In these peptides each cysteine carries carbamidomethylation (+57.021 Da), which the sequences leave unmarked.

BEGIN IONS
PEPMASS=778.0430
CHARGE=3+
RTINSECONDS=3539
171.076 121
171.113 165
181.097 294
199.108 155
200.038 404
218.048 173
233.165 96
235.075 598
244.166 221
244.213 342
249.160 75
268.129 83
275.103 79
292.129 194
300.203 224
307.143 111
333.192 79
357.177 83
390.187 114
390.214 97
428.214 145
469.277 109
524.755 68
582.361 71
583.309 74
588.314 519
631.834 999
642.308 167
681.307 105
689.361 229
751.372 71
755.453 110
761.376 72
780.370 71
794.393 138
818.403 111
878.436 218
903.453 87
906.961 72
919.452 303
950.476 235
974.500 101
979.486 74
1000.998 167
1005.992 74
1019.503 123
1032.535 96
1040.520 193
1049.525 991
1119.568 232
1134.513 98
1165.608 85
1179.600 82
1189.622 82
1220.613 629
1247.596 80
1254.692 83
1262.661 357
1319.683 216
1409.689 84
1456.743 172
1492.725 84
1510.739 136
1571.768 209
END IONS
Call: SM[+15.9949]PTSAAVDHVTSITETPTGWK
Confidence: 0.99
Other possibilities: none
PTMs: oxidation on M2; Monoisotopic mass: 2331.1053 Da; Matched intensity: 51%; Bonds covered: 16 of 21; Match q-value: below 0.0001; Protein: Phosphoglucomutase (PGM, O15820); Residues: 334-355; Neutral mass: 2331.107 Da
Identified fragments: 171.076: b2-CH4SO; 171.113: int. AV; 181.097: int. PT-H2O; 199.108: int. PT; 235.075: b2; 268.129: b3-CH4SO; 333.192: y2; 357.177: int. PTSA; 390.214: y3; 428.214: int. PTSAA; 588.314: y5; 689.361: y6; 818.403: y7; 906.961: y17++; 919.452: y8; 950.476: y18++; 1000.998: y19++; 1032.535: y9; 1040.520: y20-H2O++; 1049.525: y20++; 1119.568: y10; 1220.613: y11; 1319.683: y12; 1456.743: y13; 1571.768: y14

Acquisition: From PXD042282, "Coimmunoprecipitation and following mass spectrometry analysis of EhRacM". Taxonomy: Entamoeba histolytica HM-1:IMSS. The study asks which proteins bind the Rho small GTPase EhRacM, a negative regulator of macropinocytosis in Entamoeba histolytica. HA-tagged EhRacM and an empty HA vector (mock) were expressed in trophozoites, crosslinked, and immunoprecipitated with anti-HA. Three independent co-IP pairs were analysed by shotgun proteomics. Experimental condition: strain: HM-1:IMSS; material: trophozoites; genotype: HA-EhRacM overexpression; treatment: DSP crosslinking; medium: BIS medium; extract: anti-HA co-immunoprecipitation eluate. Enzyme: trypsin. Measured on Orbitrap Fusion Lumos.